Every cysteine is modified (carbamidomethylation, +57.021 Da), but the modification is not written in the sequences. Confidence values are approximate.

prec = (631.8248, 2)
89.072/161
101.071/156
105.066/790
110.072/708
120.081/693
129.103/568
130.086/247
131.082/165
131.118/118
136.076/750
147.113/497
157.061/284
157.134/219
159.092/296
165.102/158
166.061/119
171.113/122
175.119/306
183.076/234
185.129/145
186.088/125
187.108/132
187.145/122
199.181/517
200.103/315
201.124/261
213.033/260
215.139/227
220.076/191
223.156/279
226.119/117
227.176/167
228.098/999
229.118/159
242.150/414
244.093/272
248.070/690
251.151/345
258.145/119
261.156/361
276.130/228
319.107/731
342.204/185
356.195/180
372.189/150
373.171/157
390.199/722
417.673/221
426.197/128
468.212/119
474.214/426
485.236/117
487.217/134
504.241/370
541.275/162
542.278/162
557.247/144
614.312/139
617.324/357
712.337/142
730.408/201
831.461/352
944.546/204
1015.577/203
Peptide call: SCALTILNENK (prob. 0.99)
Chemical formula: C52H91N15O19S
Monoisotopic mass: 1261.6336 Da
Precursor mass error: +1.1 ppm
Share of listed intensity explained: 33%
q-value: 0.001
Protein's organism: Caenorhabditis elegans
Neutral mass: 1261.635 Da
Order not shown by the fragments: S1-C2
Fragment annotation:
y1-H2O: 129.103
y1-NH3: 130.086
y1: 147.113
a2: 220.076
b2: 248.070
y2: 261.156
b3: 319.107
y3-H2O: 372.189
y3-NH3: 373.171
y3: 390.199
y4-NH3: 487.217
y4: 504.241
y5: 617.324
y6: 730.408
y7: 831.461
y8: 944.546
y9: 1015.577

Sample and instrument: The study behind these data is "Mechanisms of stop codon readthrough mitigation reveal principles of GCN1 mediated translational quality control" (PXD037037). The study covers Caenorhabditis elegans and Homo sapiens. Enzyme used for proteolysis: trypsin. MS2 spectra: HCD, acquired on Q Exactive HF.